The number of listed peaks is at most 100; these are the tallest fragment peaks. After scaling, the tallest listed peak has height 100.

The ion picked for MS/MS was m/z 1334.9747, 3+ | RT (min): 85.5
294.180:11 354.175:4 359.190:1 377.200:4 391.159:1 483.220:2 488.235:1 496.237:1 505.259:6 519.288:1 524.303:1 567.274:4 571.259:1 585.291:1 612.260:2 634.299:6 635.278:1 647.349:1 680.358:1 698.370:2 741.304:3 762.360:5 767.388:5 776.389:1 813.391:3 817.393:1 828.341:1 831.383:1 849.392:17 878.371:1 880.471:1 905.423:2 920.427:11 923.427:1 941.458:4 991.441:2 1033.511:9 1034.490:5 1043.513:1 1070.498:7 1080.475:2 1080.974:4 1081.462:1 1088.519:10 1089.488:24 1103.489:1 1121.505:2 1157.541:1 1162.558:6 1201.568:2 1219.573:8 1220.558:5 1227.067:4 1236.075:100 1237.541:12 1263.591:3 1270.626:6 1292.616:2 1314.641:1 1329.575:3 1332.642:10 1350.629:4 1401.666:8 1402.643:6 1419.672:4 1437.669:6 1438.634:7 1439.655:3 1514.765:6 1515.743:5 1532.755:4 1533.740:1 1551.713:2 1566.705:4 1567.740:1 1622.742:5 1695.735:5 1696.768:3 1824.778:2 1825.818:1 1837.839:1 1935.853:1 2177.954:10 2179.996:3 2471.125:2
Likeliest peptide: ELVGDALDQFMISLPPVPQQEEESSTELASQEQETK (0.99)
Molecular formula: C171H272N42O66S; Monoisotopic mass: 4001.8940 Da; Intensity explained: 81%; Bonds covered: 24 of 35; Protein match: RNA-binding protein SRO9 (SRO9, P25567); Protein positions: 384-419; Precursor neutral mass: 4001.902 Da
Fragment annotation:
internal PPV 294.180
internal PQQ 354.175
y3-H2O+ 359.190
y3+ 377.200
internal DQF 391.159
internal PQQE 483.220
y4-NH3+ 488.235
b5-H2O+ 496.237
y4+ 505.259
internal PPVPQ 519.288
b6-H2O+ 567.274
b6+ 585.291
internal PQQEE 612.260
y5+ 634.299
internal PPVPQQ 647.349
b7-H2O+ 680.358
b7+ 698.370
internal PQQEEE 741.304
y6+ 762.360
b8+ 813.391
y7-H2O+ 831.383
y7+ 849.392
y8+ 920.427
b9-H2O+ 923.427
b9+ 941.458
y9+ 1033.511
b10-H2O+ 1070.498
y19-H2O++ 1080.475
y19-NH3++ 1080.974
b10+ 1088.519
y19++ 1089.488
y10+ 1162.558
b11-H2O+ 1201.568
b11+ 1219.573
y22-H2O++ 1227.067
y22++ 1236.075
y11+ 1263.591
y23++ 1292.616
b12-H2O+ 1314.641
b12+ 1332.642
y12+ 1350.629
b13-H2O+ 1401.666
b13-NH3+ 1402.643
b13+ 1419.672
y13+ 1437.669
b14-H2O+ 1514.765
b14-NH3+ 1515.743
b14+ 1532.755
y14+ 1566.705
y15+ 1695.735
y16+ 1824.778
y19+ 2177.954
y22+ 2471.125

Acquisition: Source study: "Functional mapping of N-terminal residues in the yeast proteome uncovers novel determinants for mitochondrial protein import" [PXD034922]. The sample derives from Saccharomyces cerevisiae. The study tests whether N-terminal acetyltransferases NatA, NatB and NatC bind translating ribosomes that make specific sets of proteins, especially mitochondrial precursors for NatC. Protein A-tagged catalytic subunits (Ard1p, Nat3p, Mak3p) were immunoprecipitated by selective translating ribosome affinity purification, with an untagged strain as control. Co-purified proteins were identified by label-free LC-MS/MS in two independent experiments. Conditions of this sample: strain: BY4741; material: cells; genotype: NAT3-protein A tagged; treatment: bait Nat3p (NatB); extract: IgG affinity purification of translating ribosomes (sel-TRAP). Cleavage enzyme: trypsin. Note that the data were acquired on Q Exactive with HCD fragmentation.